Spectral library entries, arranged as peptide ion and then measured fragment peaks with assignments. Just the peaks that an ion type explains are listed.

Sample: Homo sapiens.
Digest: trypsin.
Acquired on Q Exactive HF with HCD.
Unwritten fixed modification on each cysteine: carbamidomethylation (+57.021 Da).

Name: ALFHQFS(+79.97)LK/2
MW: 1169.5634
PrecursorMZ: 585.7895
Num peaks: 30
110.072 81 Imm-H
120.081 168 Imm-F
129.103 184 y_1-H2O
130.087 98 y_1-NH3
147.113 168 y_1
157.134 243 a_2
185.129 146 b_2
260.197 33 y_2
266.125 28 int HQ
285.135 69 int FH
329.219 40 y_3-H3PO4
332.197 21 b_3
371.206 136 y_6-H3PO4(2+)
413.193 29 int FHQ
420.195 30 y_6(2+)
441.261 36 a_4
444.740 316 y_7-H3PO4(2+)
469.256 52 b_4
476.287 71 y_4-H3PO4
493.728 26 y_7(2+)
501.282 84 y_8-H3PO4(2+)
536.801 999 p-H3PO4(2+)
597.315 31 b_5
604.346 65 y_5-H3PO4
741.405 165 y_6-H3PO4
744.386 27 b_6
813.404 49 b_7-H3PO4
839.384 28 y_6
888.474 234 y_7-H3PO4
926.490 80 b_8-H3PO4
Match confidence: very high, 99%

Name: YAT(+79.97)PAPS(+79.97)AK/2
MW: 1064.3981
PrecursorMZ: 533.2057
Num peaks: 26
129.103 208 y_1-H2O
130.087 92 y_1-NH3
136.076 999 Imm-Y
141.102 71 int PA-CO
147.113 148 y_1
169.097 111 int PA
207.113 511 a_2
218.150 103 y_2
235.108 466 b_2
265.059 70 int PS(+79.97)
276.661 147 y_6-H3PO4(2+)
318.145 391 b_3-H3PO4
367.168 183 y_7-H3PO4(2+)
384.224 653 y_4-H3PO4
402.687 91 y_8-H3PO4(2+)
416.122 494 b_3
455.261 126 y_5-H3PO4
482.202 99 y_4
484.220 726 p-H3PO4(2+)
486.235 74 b_5-H3PO4
552.315 829 y_6-H3PO4
553.239 54 y_5
584.212 51 b_5
650.291 331 y_6
733.328 243 y_7-H3PO4
804.367 110 y_8-H3PO4
Match confidence: very high, 99%

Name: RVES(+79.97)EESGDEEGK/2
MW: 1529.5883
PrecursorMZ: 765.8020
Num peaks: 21
129.103 39 y_1-H2O
147.113 24 y_1
186.124 17 y_2-H2O
204.135 93 y_2
315.167 16 y_3-H2O
333.178 20 y_3
385.220 12 b_3
454.242 25 b_4-H3PO4
462.220 29 y_4
583.284 11 b_5-H3PO4
712.326 15 b_6-H3PO4
716.814 999 p-H3PO4(2+)
721.300 16 y_7
756.797 37 p-H2O(2+)
971.409 29 b_9-H3PO4
1069.384 25 b_9
1100.450 24 b_10-H3PO4
1229.492 39 b_11-H3PO4
1286.511 16 b_12-H3PO4
1327.471 33 b_11
1384.489 15 b_12
Match confidence: very high, 99%

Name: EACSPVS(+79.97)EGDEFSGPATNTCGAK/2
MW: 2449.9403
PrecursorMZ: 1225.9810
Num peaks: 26
129.103 224 y_1-H2O
147.113 102 y_1
275.171 107 y_3
361.118 118 b_3
435.202 203 y_4
448.149 73 b_4
536.250 93 y_5
650.293 228 y_6
751.340 206 y_7
842.338 83 b_8-H3PO4
919.432 263 y_9
953.419 999 y_19-H3PO4(2+)
976.453 525 y_10
996.934 244 y_20-H3PO4(2+)
1002.409 304 y_19(2+)
1063.486 497 y_11
1076.949 122 y_21-H3PO4(2+)
1176.992 369 p-H3PO4(2+)
1210.554 290 y_12
1290.494 154 b_12-H3PO4
1339.594 111 y_13
1377.525 94 b_13-H3PO4
1511.647 304 y_15
1709.704 133 y_17-H3PO4
1807.687 83 y_17
1905.827 162 y_19-H3PO4
Match confidence: very high, 99%